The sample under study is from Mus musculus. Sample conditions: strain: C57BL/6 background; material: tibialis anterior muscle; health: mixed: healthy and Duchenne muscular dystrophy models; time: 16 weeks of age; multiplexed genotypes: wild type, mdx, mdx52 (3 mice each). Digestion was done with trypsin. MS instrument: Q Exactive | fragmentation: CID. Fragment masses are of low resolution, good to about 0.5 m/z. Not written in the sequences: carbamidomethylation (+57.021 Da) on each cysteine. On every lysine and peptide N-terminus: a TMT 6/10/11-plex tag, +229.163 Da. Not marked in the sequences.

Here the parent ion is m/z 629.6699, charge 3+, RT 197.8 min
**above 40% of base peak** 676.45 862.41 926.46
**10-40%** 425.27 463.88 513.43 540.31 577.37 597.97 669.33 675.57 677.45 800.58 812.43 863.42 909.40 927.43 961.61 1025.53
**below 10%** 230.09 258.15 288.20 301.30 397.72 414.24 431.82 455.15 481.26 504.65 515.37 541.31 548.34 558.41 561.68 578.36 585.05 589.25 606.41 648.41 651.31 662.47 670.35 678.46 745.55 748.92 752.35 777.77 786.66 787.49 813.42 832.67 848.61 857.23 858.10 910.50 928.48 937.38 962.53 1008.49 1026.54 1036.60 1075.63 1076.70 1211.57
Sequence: SFLVWVNE(me)EDHLR
Est. probability: 85%
Other candidates: other (confidence 15%)
Modified residues: methylation on E8 | Elemental formula: C84[13C]4H132N21[15N]O24 | Calculated mass: 1885.9889 Da | Bonds covered: 9 of 12 | From protein: Creatine kinase M-type (Ckm, P07310) | Taxon: Mus musculus
Marked peaks: 676.45 -> b4 | 926.46 -> y7 | 862.41 -> b5 | 669.33 -> y5 | 577.37 -> b3 | 677.45 -> b4 isotope | 927.43 -> y7 isotope | 812.43 -> y6 | 463.88 -> y7++ | 863.42 -> b5 isotope | 1025.53 -> y8 | 513.43 -> y8++ | 540.31 -> y4 | 961.61 -> b6 | 425.27 -> y3 | 800.58 -> b11++ | 909.40 -> y7-NH3 | 670.35 -> y5 isotope | 1075.63 -> b7 | 813.42 -> y6 isotope | 1026.54 -> y8 isotope | 962.53 -> b6 isotope | 578.36 -> b3 isotope | 651.31 -> y5-H2O | 288.20 -> y2 | 910.50 -> y7-NH3 isotope | 1076.70 -> b7 isotope | 1211.57 -> y9 | 541.31 -> y4 isotope | 1008.49 -> y8-NH3 | 648.41 -> a4 | 606.41 -> y9++